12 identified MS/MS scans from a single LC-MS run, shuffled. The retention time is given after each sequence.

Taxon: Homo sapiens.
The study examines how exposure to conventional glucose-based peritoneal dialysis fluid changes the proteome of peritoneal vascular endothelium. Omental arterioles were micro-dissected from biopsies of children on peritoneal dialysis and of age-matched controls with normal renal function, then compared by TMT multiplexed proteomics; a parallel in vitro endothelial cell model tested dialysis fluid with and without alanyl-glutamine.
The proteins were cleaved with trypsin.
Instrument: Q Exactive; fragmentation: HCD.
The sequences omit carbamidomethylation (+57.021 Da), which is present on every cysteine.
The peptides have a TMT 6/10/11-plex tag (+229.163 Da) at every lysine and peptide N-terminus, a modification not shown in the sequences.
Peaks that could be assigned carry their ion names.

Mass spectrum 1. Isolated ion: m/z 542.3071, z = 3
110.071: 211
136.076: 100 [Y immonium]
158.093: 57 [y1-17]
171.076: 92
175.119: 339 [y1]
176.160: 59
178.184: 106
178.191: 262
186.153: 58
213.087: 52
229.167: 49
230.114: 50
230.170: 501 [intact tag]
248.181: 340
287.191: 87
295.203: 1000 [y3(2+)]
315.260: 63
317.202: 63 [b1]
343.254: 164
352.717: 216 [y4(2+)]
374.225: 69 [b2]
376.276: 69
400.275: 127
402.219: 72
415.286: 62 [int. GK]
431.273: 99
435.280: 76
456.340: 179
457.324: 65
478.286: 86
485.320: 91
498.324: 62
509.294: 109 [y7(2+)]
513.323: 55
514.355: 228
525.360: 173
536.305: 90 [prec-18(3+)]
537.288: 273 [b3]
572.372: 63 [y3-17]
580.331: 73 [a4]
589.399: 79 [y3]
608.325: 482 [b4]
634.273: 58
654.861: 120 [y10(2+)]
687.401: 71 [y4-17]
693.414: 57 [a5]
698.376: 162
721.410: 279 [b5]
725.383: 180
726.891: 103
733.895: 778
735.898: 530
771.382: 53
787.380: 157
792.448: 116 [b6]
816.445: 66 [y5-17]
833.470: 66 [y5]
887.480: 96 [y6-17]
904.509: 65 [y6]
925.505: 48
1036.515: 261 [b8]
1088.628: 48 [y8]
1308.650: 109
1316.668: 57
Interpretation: SGYALAEDGKR (0.99)
tR = 47.8 min

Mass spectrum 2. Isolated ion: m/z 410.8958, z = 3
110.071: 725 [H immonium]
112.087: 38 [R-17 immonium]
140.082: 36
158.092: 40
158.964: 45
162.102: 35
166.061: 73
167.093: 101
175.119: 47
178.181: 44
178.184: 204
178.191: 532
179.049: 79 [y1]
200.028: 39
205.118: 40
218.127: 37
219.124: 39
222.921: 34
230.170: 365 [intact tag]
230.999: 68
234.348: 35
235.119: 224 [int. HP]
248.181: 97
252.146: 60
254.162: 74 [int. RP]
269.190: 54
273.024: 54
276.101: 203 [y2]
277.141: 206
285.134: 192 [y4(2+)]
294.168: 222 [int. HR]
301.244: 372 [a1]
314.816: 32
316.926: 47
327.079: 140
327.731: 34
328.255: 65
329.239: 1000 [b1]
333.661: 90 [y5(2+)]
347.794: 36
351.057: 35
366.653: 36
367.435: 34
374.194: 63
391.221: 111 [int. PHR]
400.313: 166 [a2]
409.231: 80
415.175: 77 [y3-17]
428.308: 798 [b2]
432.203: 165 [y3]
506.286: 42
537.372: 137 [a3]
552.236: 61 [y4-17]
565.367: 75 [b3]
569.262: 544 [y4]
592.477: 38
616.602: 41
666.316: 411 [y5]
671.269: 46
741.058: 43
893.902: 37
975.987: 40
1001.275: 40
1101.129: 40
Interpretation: VVHPHRPC (0.99)
tR = 23.8 min

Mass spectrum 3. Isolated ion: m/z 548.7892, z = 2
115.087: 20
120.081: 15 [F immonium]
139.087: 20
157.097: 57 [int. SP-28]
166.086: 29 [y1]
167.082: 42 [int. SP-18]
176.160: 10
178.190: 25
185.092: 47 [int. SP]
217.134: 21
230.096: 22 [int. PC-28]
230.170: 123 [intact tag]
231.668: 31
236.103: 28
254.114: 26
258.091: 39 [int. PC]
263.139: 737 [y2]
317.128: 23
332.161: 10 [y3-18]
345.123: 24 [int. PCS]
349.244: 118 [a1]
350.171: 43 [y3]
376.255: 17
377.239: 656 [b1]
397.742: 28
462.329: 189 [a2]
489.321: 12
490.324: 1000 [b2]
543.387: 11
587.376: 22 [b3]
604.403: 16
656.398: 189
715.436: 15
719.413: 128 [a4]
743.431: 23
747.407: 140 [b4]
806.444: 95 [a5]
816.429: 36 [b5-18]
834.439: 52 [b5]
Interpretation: FIPCSPF (0.99)
tR = 99.3 min

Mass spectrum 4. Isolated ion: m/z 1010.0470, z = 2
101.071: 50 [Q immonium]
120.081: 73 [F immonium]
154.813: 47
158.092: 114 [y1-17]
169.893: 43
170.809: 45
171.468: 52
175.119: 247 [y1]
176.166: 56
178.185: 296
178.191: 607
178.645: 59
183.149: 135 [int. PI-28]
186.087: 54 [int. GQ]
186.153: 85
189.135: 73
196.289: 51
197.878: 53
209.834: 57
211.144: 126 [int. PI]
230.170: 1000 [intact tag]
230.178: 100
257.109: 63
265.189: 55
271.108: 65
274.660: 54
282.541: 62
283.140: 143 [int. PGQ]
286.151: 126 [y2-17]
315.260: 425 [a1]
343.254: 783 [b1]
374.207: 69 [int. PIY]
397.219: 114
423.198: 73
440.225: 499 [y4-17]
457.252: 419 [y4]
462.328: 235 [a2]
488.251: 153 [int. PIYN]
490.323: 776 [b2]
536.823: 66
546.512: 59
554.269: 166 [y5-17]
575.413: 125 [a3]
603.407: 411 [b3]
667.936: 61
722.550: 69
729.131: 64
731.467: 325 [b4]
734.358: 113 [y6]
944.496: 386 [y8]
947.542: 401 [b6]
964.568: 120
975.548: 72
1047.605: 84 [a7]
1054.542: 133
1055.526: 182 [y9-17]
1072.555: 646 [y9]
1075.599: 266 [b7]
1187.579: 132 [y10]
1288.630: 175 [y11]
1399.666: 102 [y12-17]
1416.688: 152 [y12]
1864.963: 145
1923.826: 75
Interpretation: LFLQTDQPIYNPGQR (0.99)
tR = 90.7 min

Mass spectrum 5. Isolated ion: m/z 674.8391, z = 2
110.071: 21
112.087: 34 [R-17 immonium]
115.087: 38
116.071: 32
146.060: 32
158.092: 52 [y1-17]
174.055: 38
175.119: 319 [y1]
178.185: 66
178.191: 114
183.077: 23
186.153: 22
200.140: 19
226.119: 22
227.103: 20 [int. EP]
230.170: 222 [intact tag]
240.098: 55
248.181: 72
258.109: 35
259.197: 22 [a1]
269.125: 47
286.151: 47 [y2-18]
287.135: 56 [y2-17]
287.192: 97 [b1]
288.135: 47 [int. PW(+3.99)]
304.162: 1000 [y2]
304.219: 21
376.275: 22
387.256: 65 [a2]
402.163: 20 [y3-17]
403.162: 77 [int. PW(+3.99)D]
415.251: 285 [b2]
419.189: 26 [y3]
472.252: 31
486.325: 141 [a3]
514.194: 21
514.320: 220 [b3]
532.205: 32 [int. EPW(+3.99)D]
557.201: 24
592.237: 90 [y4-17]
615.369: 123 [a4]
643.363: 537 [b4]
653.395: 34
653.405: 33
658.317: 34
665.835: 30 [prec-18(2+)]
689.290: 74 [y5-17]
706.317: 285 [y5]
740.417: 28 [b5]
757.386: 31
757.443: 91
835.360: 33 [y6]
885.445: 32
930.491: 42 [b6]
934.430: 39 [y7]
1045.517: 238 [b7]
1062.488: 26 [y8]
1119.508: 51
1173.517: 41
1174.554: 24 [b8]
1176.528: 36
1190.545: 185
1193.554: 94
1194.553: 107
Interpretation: GQVEPW(+3.99)DER (0.90)
tR = 49.7 min

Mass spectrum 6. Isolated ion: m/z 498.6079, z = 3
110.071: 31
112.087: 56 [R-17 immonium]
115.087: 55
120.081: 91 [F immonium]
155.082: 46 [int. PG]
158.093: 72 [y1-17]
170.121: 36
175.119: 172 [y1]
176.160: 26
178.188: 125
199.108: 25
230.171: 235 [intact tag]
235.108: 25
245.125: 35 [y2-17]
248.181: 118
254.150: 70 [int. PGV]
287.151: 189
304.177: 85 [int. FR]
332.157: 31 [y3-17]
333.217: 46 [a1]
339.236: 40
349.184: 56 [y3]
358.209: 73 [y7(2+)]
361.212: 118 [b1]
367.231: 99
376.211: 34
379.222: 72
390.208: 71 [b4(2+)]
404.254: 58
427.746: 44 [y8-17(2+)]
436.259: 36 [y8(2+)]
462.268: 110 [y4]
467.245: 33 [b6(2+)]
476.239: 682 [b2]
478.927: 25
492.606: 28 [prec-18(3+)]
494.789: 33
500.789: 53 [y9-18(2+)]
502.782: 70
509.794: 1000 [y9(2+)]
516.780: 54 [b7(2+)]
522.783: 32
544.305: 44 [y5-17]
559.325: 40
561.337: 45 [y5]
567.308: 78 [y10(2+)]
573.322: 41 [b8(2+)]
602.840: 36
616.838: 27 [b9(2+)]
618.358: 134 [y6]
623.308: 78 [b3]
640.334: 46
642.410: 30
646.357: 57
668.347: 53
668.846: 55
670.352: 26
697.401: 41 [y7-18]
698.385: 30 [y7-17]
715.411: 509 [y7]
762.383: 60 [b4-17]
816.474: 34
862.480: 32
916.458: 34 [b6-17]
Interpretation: MN(+0.98)FRPGVLSSR (0.99)
tR = 66.6 min

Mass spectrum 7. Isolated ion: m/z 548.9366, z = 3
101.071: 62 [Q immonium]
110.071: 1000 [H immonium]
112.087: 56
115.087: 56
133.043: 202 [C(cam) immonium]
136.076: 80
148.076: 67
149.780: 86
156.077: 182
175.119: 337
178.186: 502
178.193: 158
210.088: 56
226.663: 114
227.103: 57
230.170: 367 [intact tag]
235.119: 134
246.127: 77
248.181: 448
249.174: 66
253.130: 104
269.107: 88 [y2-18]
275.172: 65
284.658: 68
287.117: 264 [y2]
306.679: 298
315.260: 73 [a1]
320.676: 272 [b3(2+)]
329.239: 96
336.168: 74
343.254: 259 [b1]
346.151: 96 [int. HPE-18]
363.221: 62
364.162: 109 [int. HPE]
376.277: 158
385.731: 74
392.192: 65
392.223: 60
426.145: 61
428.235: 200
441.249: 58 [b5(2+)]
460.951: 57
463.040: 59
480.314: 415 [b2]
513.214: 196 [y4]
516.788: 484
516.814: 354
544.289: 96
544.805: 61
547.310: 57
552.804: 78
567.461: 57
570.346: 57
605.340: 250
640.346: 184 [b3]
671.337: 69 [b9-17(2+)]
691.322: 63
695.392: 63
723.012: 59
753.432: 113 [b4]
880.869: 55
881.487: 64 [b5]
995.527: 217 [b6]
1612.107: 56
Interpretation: IHCLQNHPEHM (0.99)
tR = 41.3 min

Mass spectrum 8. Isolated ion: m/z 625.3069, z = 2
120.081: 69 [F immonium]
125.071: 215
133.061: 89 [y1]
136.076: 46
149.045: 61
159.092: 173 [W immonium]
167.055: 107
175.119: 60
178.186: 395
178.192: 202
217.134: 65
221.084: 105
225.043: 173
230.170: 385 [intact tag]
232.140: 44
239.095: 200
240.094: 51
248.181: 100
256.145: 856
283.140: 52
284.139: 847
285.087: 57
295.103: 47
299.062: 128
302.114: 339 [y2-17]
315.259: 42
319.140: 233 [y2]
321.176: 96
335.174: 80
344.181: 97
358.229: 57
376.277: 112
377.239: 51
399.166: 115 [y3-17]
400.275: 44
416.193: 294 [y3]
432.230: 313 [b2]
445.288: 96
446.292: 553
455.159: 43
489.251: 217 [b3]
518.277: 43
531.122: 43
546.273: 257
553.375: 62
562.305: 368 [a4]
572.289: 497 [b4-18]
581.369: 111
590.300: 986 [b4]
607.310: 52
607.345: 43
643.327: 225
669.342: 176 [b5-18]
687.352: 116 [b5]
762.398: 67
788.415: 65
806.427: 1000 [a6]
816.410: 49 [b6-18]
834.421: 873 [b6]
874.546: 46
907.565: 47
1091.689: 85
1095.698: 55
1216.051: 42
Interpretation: SDGTPFPWN (0.99)
tR = 90.9 min

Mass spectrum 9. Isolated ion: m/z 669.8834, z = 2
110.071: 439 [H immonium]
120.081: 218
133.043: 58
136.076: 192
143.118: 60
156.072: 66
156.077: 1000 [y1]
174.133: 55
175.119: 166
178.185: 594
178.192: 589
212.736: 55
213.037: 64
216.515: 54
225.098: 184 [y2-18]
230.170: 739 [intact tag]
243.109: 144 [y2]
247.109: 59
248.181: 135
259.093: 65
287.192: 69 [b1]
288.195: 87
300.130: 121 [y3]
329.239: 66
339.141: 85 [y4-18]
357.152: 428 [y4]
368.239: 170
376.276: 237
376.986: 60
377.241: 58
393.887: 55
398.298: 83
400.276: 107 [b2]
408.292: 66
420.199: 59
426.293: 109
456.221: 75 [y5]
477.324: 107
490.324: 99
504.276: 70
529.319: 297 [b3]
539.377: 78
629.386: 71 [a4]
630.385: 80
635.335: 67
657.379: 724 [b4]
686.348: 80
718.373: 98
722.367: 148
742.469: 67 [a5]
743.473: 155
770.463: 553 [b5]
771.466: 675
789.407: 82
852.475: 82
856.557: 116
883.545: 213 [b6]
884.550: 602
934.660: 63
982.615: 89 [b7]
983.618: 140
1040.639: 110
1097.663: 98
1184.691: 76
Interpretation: GLEQLLVGGSH (0.99)
tR = 90.3 min

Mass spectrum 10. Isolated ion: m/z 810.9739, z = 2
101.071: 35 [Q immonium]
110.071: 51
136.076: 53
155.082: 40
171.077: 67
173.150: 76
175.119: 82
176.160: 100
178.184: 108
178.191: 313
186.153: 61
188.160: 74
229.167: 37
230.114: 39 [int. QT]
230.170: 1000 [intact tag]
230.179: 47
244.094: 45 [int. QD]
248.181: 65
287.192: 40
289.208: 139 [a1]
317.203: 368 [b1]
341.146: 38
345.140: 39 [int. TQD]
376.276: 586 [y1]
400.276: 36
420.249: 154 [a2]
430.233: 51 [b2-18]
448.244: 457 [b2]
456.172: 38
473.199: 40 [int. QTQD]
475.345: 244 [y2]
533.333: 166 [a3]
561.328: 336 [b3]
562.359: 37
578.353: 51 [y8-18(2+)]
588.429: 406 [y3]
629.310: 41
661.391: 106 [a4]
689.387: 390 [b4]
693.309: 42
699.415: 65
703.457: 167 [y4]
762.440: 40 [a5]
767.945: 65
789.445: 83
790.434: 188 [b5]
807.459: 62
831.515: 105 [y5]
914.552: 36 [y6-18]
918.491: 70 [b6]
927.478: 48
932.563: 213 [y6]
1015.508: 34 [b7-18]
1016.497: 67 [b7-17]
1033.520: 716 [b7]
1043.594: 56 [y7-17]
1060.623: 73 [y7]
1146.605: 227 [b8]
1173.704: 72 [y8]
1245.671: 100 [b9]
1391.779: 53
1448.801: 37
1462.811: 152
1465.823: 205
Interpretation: SMLQTQDLVK (0.99)
tR = 78.0 min

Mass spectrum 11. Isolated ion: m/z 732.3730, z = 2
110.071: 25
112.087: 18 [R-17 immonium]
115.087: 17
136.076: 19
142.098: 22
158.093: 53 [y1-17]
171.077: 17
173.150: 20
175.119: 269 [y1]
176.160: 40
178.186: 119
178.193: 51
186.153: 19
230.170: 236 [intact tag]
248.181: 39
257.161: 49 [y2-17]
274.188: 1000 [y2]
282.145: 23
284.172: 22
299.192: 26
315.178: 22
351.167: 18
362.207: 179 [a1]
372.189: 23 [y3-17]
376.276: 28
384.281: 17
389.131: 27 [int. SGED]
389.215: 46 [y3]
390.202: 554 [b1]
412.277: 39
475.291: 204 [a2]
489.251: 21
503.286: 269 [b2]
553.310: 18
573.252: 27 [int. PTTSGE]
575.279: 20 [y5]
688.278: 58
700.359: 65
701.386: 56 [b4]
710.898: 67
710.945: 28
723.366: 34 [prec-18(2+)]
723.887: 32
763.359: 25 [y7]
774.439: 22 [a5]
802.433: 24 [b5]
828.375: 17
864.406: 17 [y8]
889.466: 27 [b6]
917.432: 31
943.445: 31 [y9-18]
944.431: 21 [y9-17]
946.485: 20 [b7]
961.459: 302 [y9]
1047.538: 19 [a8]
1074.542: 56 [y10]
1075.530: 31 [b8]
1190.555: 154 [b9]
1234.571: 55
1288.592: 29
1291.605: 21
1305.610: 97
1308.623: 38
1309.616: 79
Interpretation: CIPTTSGEDVR (0.99)
tR = 47.6 min

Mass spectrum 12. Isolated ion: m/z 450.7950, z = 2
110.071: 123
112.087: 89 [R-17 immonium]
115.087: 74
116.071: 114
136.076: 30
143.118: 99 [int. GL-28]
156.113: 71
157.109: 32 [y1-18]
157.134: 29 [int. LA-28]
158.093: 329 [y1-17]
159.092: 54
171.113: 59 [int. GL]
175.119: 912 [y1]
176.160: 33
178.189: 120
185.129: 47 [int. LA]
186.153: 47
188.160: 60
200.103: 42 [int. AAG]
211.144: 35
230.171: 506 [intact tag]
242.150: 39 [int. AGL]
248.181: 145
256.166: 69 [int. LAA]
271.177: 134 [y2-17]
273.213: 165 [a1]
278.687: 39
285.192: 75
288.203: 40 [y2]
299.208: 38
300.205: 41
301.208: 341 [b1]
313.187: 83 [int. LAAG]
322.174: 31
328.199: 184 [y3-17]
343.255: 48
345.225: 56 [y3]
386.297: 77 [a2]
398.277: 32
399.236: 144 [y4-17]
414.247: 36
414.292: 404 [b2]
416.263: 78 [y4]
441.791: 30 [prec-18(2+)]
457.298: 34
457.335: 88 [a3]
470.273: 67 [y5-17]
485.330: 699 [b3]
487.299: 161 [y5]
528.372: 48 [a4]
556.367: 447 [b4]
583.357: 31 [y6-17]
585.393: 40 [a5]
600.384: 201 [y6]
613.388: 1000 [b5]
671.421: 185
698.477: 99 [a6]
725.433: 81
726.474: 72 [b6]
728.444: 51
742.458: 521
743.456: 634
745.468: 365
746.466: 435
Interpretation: ALAAGLR (0.99)
tR = 55.7 min